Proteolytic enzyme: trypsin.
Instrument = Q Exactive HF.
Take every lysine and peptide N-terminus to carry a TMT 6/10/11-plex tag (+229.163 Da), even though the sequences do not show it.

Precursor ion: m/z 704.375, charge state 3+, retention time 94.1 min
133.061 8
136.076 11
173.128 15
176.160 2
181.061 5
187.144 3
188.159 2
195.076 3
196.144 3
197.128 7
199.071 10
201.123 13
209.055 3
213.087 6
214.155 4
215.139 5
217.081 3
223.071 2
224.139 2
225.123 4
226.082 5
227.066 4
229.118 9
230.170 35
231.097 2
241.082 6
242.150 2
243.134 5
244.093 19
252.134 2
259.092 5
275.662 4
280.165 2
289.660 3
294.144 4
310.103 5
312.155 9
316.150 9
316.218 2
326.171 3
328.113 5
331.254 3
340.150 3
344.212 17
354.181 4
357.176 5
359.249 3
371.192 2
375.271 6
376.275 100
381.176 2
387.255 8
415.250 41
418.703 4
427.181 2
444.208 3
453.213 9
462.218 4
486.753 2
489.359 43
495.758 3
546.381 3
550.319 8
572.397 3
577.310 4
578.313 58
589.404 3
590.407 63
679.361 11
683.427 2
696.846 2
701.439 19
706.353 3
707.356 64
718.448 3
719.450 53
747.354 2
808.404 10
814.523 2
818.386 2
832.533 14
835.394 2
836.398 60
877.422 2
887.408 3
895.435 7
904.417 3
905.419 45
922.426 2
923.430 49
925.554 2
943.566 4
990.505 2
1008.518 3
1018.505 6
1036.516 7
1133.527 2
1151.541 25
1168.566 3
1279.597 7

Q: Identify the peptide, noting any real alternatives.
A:
  NAYEESLDQLETLK - 0.99

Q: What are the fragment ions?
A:
136.076,imm Y
173.128,internal-SL-CO
187.144,internal-TL-CO
197.128,internal-TL-H2O
199.071,internal-ES-H2O
201.123,internal-SL
213.087,internal-ET-H2O
214.155,internal-QL-CO
215.139,internal-TL
217.081,internal-ES
225.123,internal-LE-H2O
229.118,internal-LD
230.170,cleaved tag
231.097,internal-ET
241.082,internal-EE-H2O
242.150,internal-QL
243.134,internal-LE
244.093,internal-DQ
259.092,internal-EE
316.150,internal-SLD
316.218,a1
344.212,b1
357.176,internal-LDQ
359.249,y1-NH3
371.192,internal-QLE
376.275,y1
387.255,a2
415.250,b2
444.208,internal-SLDQ
489.359,y2
550.319,a3
572.397,y3-H2O
578.313,b3
590.407,y3
679.361,a4
701.439,y4-H2O
707.356,b4
719.450,y4
808.404,a5
814.523,y5-H2O
818.386,b5-H2O
832.533,y5
836.398,b5
895.435,a6
905.419,b6-H2O
923.430,b6
943.566,y6-NH3
1008.518,a7
1018.505,b7-H2O
1036.516,b7
1133.527,b8-H2O
1151.541,b8
1279.597,b9

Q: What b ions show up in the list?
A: b1, b2, b3, b4, b5, b6, b7, b8 and b9.